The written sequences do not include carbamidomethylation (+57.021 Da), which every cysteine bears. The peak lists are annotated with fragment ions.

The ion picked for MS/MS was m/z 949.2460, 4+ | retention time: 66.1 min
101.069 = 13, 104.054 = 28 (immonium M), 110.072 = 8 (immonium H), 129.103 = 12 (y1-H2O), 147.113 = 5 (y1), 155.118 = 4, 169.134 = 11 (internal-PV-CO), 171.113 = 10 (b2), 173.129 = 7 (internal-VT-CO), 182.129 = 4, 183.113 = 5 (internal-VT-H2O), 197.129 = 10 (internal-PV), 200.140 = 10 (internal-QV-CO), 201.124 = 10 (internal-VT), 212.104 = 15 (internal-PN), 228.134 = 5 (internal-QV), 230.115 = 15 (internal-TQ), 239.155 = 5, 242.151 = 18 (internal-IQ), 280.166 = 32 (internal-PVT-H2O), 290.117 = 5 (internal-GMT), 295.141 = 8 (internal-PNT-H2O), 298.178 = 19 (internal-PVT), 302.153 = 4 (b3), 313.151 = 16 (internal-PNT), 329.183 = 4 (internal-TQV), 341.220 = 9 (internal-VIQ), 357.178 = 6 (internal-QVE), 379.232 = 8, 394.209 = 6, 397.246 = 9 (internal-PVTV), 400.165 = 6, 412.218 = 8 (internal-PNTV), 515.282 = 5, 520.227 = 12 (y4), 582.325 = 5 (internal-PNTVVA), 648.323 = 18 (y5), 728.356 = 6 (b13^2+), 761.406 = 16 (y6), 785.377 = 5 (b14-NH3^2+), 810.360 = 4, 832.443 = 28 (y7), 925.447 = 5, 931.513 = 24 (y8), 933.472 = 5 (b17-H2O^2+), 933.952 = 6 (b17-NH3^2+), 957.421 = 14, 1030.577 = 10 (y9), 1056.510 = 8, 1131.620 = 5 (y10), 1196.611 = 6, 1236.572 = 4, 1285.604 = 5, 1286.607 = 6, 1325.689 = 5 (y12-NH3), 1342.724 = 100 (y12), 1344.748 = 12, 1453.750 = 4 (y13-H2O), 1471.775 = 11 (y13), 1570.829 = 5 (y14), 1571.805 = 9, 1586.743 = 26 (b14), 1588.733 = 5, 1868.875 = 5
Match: IGMTQVFNEQGHLMPVTVIQVEPNTVVALKDEEK
ID confidence: 0.90
PTMs: none
Elemental formula: C167H273N43O53S2
Calculated monoisotopic mass: 3792.9430 Da
Share of listed intensity explained: 81%
Cleavages seen: 15 of 33
Source protein: Large ribosomal subunit protein uL3 (rplC, A0A0B7H2S9)
Residues whose order the peaks leave open: I1-G2, T4-L13, P15-Q20, P23-N24, D31-E33

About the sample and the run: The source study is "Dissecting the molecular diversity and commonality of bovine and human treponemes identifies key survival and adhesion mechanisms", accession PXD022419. Recorded for this sample: material: cell pellet. Digested with trypsin. The instrument in this experiment was Q Exactive.